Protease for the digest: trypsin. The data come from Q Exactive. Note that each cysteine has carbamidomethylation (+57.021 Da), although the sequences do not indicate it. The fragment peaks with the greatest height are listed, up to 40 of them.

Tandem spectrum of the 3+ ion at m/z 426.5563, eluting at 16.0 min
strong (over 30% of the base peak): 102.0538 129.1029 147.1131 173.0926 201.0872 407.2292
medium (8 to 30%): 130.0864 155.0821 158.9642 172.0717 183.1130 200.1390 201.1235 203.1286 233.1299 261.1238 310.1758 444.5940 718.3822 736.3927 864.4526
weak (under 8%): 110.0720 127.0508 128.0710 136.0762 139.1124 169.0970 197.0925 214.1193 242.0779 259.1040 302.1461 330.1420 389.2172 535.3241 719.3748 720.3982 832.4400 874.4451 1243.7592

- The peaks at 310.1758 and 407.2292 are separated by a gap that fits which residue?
  The interval measures 97.0534 and matches proline (P), residue mass 97.0528.

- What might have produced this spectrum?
  AEVNGSNAKPYK (99%)

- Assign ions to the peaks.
  102.0538 -> imm(E) | 129.1029 -> y1-H2O | 130.0864 -> y1-NH3 | 136.0762 -> imm(Y) | 147.1131 -> y1 | 172.0717 -> int(NG) | 173.0926 -> a2 | 200.1390 -> int(AK) | 201.0872 -> b2 | 214.1193 -> int(VN) | 233.1299 -> int(PY-CO) | 259.1040 -> int(NGS) | 261.1238 -> int(PY) | 310.1758 -> y2 | 330.1420 -> int(GSNA) | 389.2172 -> y3-H2O | 407.2292 -> y3 | 535.3241 -> y4 | 720.3982 -> y6 | 864.4526 -> y8

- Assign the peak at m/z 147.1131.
  The peak at m/z 147.1131 is y1: the last residue (K), charge 1+.

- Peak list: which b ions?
  b2.

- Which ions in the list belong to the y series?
  y1, y2, y3, y4, y6 and y8.

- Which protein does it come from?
  Large ribosomal subunit protein uL4 (rplD, A0AA87NSG3, Treponema medium), residues 54 to 65.